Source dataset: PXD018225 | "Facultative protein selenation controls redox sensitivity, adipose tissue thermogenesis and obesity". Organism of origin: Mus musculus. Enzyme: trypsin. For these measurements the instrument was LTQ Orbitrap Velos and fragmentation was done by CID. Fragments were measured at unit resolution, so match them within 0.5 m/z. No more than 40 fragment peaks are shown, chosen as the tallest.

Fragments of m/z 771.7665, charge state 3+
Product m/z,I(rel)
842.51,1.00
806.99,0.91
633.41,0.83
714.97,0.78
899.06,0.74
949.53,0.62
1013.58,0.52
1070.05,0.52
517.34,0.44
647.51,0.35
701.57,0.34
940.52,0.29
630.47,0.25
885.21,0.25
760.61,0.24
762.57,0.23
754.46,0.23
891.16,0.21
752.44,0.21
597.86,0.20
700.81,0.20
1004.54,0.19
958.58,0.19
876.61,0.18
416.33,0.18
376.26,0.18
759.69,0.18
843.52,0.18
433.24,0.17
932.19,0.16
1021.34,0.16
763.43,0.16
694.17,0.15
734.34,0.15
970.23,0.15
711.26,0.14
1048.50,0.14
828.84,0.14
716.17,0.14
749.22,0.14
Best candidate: [+229.1629]-ASHNLAELEAYLAALTQLR
Conf.: 0.99
Modifications: a TMT 6/10/11-plex tag on the N-terminus | Elemental formula: C100[13C]4H170N27[15N]O31 | Explained intensity: 68% | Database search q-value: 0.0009 | Organism: Mus musculus | Observed mass: 2312.278 Da
Fragment assignments:
ion	m/z
b14++	842.51
b13++	806.99
b10++	633.41
b11++	714.97
b15++	899.06
b16++	949.53
b17++	1013.58
b18++	1070.05
y4+	517.34
y6+	701.57
b16-H2O++	940.52
y5+	630.47
b12-H2O++	762.57
y7-H2O+	754.46
b5+	752.44
b9++	597.86
b17-H2O++	1004.54
y3+	416.33